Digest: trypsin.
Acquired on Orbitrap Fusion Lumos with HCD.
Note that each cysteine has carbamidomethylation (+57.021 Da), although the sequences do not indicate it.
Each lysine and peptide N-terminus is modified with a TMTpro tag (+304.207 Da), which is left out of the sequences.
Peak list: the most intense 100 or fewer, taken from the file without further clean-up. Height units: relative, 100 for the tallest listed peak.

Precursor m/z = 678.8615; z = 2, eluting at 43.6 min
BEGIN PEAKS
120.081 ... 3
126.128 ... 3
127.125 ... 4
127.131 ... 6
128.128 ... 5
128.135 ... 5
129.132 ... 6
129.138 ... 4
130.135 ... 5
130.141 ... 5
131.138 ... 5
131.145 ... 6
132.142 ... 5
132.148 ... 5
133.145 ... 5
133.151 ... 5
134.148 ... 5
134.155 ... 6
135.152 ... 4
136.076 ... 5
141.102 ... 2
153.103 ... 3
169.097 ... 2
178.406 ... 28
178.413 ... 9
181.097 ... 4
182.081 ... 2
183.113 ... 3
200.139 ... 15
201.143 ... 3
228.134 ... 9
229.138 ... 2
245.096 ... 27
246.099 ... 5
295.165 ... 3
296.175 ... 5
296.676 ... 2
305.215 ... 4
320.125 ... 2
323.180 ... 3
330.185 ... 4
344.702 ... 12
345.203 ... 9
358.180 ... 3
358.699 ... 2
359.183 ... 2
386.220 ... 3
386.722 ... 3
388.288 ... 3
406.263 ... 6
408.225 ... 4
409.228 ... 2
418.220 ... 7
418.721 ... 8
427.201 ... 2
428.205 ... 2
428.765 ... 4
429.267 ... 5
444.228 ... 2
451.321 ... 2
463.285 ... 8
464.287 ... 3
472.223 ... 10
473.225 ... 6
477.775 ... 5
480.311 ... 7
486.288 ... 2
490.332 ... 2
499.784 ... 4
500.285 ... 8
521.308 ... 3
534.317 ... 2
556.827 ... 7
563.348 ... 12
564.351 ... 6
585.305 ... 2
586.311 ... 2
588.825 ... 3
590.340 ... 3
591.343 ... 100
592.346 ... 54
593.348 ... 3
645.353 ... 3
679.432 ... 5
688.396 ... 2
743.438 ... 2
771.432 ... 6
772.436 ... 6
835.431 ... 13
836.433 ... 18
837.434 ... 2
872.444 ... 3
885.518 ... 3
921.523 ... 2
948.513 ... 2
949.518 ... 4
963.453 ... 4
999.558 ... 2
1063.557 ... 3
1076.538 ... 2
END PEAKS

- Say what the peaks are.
  591.343 -> b3+, 592.346 -> b3+ isotope, 835.431 -> b5+, 563.348 -> a3+, 472.223 -> PM[Oxidation]IN internal, 463.285 -> b2+, 129.132 -> tag reporter, 771.432 -> b5-CH4SO+, 406.263 -> b1+, 134.155 -> tag reporter, 127.131 -> tag reporter, 131.145 -> tag reporter, 564.351 -> a3+ isotope, 772.436 -> b5-CH4SO+ isotope, 473.225 -> PM[Oxidation]IN internal isotope, 132.142 -> tag reporter, 130.135 -> tag reporter, 130.141 -> tag reporter, 128.128 -> tag reporter, 132.148 -> tag reporter, 128.135 -> tag reporter, 131.138 -> tag reporter, 133.145 -> tag reporter, 133.151 -> tag reporter, 134.148 -> tag reporter, 136.076 -> imm Y, 129.138 -> tag reporter, 127.125 -> tag reporter, 135.152 -> tag reporter, 305.215 -> intact tag, 358.180 -> PM[Oxidation]I internal, 126.128 -> tag reporter, 295.165 -> y2+, 464.287 -> b2+ isotope, 593.348 -> b3+ 2nd isotope, 182.081 -> y1+, 688.396 -> b4+, 948.513 -> b6+, 585.305 -> PM[Oxidation]INL internal

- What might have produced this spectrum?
  #1 TGQPM[Oxidation]INLY 99%